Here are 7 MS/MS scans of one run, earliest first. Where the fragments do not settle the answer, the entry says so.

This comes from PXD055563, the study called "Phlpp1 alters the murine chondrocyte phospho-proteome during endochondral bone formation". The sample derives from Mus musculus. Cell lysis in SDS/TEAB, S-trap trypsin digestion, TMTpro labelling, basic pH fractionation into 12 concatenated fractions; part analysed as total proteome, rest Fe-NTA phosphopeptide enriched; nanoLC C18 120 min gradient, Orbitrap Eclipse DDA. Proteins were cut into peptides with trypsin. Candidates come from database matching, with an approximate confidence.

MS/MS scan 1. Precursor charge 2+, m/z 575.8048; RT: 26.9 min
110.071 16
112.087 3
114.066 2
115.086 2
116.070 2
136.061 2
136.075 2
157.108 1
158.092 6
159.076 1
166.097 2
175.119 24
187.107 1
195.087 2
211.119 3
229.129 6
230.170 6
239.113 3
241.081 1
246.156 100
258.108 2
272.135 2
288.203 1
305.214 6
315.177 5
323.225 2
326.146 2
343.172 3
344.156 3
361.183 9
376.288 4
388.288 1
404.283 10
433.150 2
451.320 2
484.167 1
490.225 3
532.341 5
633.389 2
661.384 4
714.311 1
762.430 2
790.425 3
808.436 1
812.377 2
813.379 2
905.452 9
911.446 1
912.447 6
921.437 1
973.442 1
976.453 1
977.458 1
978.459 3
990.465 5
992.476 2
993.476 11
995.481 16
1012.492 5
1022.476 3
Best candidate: (tmtpro)-VQEEN(deam)AR
Probability: 99%
Backbone bonds with an ion: 6 of 6; Protein match: Transport and Golgi organization protein 1 homolog (Mia3, Q8BI84); Taxon: Mus musculus
Ions assigned: 175.119 (y1); 246.156 (y2); 361.183 (y3); 490.225 (y4); 404.283 (b1); 532.341 (b2); 661.384 (b3); 790.425 (b4); 905.452 (b5); 157.108 (y1-H2O); 158.092 (y1-NH3); 229.129 (y2-NH3); 343.172 (y3-H2O); 344.156 (y3-NH3); 376.288 (a1); 633.389 (a3); 762.430 (a4); 258.108 (internal-QE); 112.087 (immonium R-NH3); 305.214 (tag ion)

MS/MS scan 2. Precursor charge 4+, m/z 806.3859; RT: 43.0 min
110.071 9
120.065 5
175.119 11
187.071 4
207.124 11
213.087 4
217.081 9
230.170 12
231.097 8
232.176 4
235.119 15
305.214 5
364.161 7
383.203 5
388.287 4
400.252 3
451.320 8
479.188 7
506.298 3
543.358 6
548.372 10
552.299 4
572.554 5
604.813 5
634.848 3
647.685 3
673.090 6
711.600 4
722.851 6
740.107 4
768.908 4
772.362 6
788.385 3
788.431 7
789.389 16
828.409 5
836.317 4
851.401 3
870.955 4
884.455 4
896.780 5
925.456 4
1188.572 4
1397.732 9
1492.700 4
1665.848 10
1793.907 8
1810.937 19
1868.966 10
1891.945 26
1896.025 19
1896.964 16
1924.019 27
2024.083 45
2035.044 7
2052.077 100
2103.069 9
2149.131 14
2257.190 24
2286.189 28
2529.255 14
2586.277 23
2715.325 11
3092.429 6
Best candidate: (tmtpro)-VRPPQEEQEREQLQPHEN(deam)GEGNSET
Probability: 70%
Competing matches: (tmtpro)-VRPPQEEQEREQLQPHENGEGN(deam)SET (20%)
Protein match: Integrin alpha-V (Itgav, P43406); Taxon: Mus musculus
Ions assigned, taking the likeliest candidate: 120.065 (y1); 506.298 (b6²⁺); 634.848 (b8²⁺); 1397.732 (b9); 1810.937 (b12); 1924.019 (b13); 2052.077 (b14); 2149.131 (b15); 2286.189 (b16); 231.097 (y2-H2O); 543.358 (b2-NH3); 768.908 (b10-NH3²⁺); 1665.848 (b11-NH3); 1793.907 (b12-NH3); 2035.044 (b14-NH3); 1896.025 (a13); 2024.083 (a14); 364.161 (internal-PHE); 479.188 (internal-PHEN(deam)); 110.071 (immonium H); 305.214 (tag ion)

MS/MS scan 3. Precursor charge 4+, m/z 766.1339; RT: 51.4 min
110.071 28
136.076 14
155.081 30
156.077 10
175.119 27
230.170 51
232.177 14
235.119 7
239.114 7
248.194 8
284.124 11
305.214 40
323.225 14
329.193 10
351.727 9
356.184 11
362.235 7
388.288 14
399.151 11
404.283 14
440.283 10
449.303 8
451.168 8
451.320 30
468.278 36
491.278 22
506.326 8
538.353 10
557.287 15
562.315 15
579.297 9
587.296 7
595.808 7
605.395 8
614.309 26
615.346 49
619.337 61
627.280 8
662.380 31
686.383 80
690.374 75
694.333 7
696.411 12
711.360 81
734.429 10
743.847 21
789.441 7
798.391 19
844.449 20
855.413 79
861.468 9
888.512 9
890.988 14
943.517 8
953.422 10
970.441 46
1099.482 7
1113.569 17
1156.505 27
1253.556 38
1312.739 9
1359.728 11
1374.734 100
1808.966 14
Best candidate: (tmtpro)-GEAGAP(ox)GVK(tmtpro)GESGSPGENGSPGPMGPR picked at isotope +1
Probability: 70%
Competing matches: (tmtpro)-GEAGAPGVK(tmtpro)GESGSP(ox)GENGSPGPMGPR picked at isotope +1 (15%)
Protein match: Collagen alpha-1(II) chain (Col2a1, P28481); Taxon: Mus musculus
Ions assigned, taking the likeliest candidate: 175.119 (y1); 329.193 (y3); 557.287 (y5); 614.309 (y6); 711.360 (y7); 356.184 (y7²⁺); 798.391 (y8); 855.413 (y9); 362.235 (b1); 491.278 (b2); 562.315 (b3); 619.337 (b4); 690.374 (b5); 696.411 (b9²⁺); 789.441 (b11²⁺); 861.468 (b13²⁺); 1808.966 (b14); 694.333 (y7-NH3); 662.380 (a5); 284.124 (internal-PGE); 888.512 (internal-P(ox)GVK(tmtpro)GE); 305.214 (tag ion)

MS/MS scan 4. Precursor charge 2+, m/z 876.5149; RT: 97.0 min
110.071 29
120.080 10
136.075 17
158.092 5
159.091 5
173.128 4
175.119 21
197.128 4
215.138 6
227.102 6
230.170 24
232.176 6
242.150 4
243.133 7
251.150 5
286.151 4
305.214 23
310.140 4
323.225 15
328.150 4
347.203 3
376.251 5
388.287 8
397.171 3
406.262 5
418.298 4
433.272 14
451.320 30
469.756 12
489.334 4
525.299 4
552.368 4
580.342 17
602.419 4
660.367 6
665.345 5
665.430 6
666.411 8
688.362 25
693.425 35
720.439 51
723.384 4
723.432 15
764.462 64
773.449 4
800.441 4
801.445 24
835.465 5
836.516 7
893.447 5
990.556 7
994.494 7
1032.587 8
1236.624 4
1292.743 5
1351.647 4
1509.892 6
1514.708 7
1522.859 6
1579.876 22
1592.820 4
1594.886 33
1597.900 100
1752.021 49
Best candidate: IEEIK(tmtpro)DFLLTAR
Probability: 80%
Ions assigned: 175.119 (y1); 347.203 (y3); 720.439 (y6); 835.465 (y7); 1509.892 (y10); 243.133 (b2); 1032.587 (b6); 1292.743 (b8); 158.092 (y1-NH3); 215.138 (a2); 1752.021 (precursor); 120.080 (immonium F); 305.214 (tag ion)

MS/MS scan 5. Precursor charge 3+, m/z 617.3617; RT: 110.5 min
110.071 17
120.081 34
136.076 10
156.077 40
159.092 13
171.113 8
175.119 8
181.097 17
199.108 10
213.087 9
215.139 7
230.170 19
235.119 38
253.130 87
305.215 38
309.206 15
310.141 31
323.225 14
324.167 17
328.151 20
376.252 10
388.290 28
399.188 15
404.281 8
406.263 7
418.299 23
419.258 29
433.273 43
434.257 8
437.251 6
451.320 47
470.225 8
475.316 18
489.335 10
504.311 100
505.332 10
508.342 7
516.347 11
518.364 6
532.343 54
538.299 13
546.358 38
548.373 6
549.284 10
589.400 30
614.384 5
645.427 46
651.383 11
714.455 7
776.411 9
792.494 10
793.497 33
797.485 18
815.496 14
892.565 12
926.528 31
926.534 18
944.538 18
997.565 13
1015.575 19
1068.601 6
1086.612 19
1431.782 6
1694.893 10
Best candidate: (tmtpro)-QALPTEAAILTLAPH
Probability: 99%
Backbone bonds with an ion: 12 of 14; Protein match: Lysophosphatidylcholine acyltransferase 1 (Lpcat1, Q3TFD2); Taxon: Mus musculus
Ions assigned: 156.077 (y1); 253.130 (y2); 324.167 (y3); 437.251 (y4); 538.299 (y5); 651.383 (y6); 433.273 (b1); 504.311 (b2); 815.496 (b5); 944.538 (b6); 1015.575 (b7); 1086.612 (b8); 235.119 (y2-H2O); 797.485 (b5-H2O); 926.528 (b6-H2O); 997.565 (b7-H2O); 1068.601 (b8-H2O); 589.400 (a3); 310.141 (internal-PTE-H2O); 328.151 (internal-PTE); 399.188 (internal-PTEA); 470.225 (internal-PTEAA); 110.071 (immonium H); 305.215 (tag ion)

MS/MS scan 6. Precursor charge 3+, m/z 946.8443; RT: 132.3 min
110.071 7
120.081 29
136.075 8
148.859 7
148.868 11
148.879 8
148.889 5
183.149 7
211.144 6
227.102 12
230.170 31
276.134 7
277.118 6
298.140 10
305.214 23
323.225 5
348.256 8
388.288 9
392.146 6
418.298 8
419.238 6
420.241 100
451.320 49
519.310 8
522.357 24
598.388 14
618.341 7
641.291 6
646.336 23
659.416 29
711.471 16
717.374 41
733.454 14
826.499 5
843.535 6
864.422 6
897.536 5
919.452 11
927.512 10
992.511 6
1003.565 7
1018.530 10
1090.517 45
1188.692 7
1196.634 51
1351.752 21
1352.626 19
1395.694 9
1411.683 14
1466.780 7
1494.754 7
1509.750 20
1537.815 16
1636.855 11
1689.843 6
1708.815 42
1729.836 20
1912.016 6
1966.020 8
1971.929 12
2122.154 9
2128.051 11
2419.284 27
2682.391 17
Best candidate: (tmtpro)-DPEAPIFQVADYGIVADLFK(tmtpro) with a sodium ion in place of a proton (+21.982 Da) (unlocalised)
Probability: 90%
Protein match: Electron transfer flavoprotein subunit alpha, mitochondrial (Etfa, Q99LC5); Taxon: Mus musculus
Ions assigned: 451.320 (y1); 598.388 (y2); 711.471 (y3); 826.499 (y4); 897.536 (y5); 1466.780 (y10); 1537.815 (y11); 1912.016 (y14); 2122.154 (y16); 2419.284 (y19); 420.241 (b1); 646.336 (b3); 717.374 (b4); 927.512 (b6); 1509.750 (b11); 1729.836 (b13); 2128.051 (b17); 618.341 (a3); 183.149 (internal-PI-CO); 211.144 (internal-PI); 227.102 (internal-PE); 276.134 (internal-FQ); 298.140 (internal-PEA); 120.081 (immonium F); 136.075 (immonium Y); 305.214 (tag ion)

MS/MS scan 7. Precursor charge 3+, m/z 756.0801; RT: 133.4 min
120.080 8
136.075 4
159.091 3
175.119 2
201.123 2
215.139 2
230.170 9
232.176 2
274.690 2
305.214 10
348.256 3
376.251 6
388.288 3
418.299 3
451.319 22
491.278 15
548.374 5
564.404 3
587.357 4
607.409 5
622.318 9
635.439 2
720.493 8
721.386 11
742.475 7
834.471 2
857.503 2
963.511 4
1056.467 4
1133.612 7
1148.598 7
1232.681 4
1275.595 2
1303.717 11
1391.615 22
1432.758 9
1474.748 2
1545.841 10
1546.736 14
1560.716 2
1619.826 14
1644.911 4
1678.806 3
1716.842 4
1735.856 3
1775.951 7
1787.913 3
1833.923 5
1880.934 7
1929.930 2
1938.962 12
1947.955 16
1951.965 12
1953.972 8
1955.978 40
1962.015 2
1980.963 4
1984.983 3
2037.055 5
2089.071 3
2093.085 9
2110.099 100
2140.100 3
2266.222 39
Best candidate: (tmtpro)-ADMVIEAVFEDLGVK(tmtpro) and a sodium ion in place of a proton (+21.982 Da), position not fixed by the fragments
Probability: 90%
Protein match: Trifunctional enzyme subunit alpha, mitochondrial (Hadha, Q8BMS1); Taxon: Mus musculus
Ions assigned: 451.319 (y1); 607.409 (y3); 720.493 (y4); 857.503 (y5); 1232.681 (y8); 1303.717 (y9); 1432.758 (y10); 1545.841 (y11); 1644.911 (y12); 1775.951 (y13); 376.251 (b1); 491.278 (b2); 622.318 (b3); 721.386 (b4); 834.471 (b5); 963.511 (b6); 1133.612 (b8); 1546.736 (b11); 1716.842 (b13); 348.256 (a1); 2266.222 (precursor); 120.080 (immonium F); 305.214 (tag ion)